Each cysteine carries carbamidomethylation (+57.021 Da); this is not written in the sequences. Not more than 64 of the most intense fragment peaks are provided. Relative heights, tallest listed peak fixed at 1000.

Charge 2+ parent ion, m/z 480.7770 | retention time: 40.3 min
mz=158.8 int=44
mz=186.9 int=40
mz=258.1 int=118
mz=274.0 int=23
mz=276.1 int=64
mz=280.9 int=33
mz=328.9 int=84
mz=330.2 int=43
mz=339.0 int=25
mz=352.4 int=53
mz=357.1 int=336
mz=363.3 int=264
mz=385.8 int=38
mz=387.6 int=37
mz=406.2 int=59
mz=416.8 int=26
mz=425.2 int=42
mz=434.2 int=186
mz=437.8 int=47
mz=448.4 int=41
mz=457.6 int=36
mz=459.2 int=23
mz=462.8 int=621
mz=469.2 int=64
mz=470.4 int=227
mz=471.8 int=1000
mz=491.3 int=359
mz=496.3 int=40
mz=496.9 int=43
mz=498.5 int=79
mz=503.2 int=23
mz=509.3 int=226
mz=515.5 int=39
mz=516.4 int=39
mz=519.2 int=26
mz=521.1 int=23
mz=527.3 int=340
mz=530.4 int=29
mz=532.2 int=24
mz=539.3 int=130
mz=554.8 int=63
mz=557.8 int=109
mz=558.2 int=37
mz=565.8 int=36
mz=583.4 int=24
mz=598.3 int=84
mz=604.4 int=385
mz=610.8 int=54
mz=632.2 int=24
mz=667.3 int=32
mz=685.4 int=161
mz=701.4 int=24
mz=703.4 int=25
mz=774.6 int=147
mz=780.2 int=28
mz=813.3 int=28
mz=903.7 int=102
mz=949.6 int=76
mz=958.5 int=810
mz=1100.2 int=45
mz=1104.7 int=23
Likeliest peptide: SVAVIGASEK
Confidence: fair, 75%
Alternatives: SVAVIGASTR (speculative, 15%)
What each peak is for the leading candidate:
  258.1 b3
  276.1 y2
  352.4 y7^2
  357.1 b4
  363.3 y3
  434.2 y4
  470.4 b5
  471.8 precursor-18^2
  491.3 y5
  509.3 b6-18
  527.3 b6
  598.3 b7
  604.4 y6
  667.3 b8-18
  685.4 b8
  703.4 y7
  774.6 y8

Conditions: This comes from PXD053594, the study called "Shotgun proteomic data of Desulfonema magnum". Sample origin: Desulfonema magnum str. Montpellier. The sample was digested using trypsin. Source instrument: Bruker Daltonics amaZon series. Fragment m/z values are accurate only to about 0.5.